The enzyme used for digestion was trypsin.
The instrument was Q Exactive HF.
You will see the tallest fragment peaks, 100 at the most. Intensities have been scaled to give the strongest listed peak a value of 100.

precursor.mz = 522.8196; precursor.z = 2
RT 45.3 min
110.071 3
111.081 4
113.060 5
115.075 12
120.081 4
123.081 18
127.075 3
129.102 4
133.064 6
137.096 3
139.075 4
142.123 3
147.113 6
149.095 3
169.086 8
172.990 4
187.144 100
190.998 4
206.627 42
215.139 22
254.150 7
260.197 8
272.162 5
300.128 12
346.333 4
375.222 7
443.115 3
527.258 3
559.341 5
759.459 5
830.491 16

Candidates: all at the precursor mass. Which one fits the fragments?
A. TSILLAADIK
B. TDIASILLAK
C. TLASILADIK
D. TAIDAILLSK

Choose C, TLASILADIK.

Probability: 0.99
Peak labels: 129.102 is y1-H2O, 147.113 is y1, 187.144 is a2, 215.139 is b2, 254.150 is internal-LAS-H2O, 260.197 is y2, 272.162 is internal-LAS, 375.222 is y3, 559.341 is y5, 759.459 is y7, 830.491 is y8